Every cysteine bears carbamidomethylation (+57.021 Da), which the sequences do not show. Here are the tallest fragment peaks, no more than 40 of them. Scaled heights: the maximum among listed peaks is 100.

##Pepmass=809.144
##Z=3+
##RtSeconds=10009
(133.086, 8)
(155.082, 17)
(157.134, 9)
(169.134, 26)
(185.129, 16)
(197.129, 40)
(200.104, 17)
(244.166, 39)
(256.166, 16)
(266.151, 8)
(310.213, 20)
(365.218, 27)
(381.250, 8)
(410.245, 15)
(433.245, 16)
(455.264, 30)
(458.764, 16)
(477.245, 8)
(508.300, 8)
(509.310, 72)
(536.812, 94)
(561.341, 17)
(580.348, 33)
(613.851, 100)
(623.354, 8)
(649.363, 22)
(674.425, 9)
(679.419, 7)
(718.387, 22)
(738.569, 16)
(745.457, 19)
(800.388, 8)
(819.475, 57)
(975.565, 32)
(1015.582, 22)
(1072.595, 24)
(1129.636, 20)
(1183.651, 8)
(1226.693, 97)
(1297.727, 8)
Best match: ALAQAPAPVPVLAPGPPQAVAPPAPK
Match probability: 99%
Elemental formula: C114H185N29O29; Share of listed intensity explained: 82%; Organism: Homo sapiens; Observed mass: 2424.410 Da
Labelled peaks:
244.166 → y2
509.310 → y5
580.348 → y6
679.419 → y7
975.565 → y10
536.812 → y11++
1129.636 → y12
1226.693 → y13
613.851 → y13++
1297.727 → y14
649.363 → y14++
185.129 → b2
256.166 → b3
455.264 → b5
623.354 → b7
819.475 → b9
157.134 → a2
155.082 → int(PG)
169.134 → int(PV-CO)
197.129 → int(PV)
200.104 → int(AQ)
266.151 → int(PAP)
310.213 → int(PVL)
365.218 → int(PAPV)
381.250 → int(PVLA)
477.245 → int(PGPPQ)
561.341 → int(PAPVPV)

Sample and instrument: Source organism: Homo sapiens. The sample: material: colorectal tissue, microdissected cells (FFPE); clinical group: cancer. The fragmentation method was HCD.